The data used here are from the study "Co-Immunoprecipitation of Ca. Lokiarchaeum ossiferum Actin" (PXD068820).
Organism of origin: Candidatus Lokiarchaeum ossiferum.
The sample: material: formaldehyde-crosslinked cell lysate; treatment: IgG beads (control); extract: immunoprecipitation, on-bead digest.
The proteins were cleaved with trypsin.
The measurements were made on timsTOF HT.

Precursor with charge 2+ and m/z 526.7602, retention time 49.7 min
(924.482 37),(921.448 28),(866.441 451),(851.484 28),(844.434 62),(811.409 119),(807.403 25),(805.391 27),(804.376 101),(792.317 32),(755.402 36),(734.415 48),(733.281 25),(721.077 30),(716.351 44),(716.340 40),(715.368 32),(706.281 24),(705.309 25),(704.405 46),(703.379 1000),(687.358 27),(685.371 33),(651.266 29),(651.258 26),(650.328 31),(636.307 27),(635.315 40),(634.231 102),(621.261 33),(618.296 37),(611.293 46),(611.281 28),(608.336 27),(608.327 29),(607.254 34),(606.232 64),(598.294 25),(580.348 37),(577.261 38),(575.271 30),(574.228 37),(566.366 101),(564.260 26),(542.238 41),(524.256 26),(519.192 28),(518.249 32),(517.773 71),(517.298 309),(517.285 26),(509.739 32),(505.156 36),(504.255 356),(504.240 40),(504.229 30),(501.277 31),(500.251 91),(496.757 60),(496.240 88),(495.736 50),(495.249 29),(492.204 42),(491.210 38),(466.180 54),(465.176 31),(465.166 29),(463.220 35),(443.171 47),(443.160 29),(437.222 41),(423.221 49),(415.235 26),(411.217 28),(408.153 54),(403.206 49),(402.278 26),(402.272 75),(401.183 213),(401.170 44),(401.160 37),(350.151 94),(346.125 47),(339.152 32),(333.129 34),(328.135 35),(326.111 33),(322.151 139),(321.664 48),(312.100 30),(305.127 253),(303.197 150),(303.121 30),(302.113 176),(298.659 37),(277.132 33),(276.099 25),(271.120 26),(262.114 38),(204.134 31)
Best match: WYWDVVGK
ID confidence: 0.99
Monoisotopic mass: 1051.5127 Da; Mass error: -6.5 ppm; Explained intensity: 35%; Bond coverage: 5 of 7; Organism: Candidatus Lokiarchaeum; Measured neutral mass: 1051.506 Da
Ion assignments: 204.134 y2, 350.151 b2, 401.183 internal-WDV, 402.272 y4, 465.176 internal-YWD, 500.251 internal-WDVV, 517.298 y5, 518.249 prec-NH3²⁺, 651.258 b4, 685.371 y6-H2O, 703.379 y6, 866.441 y7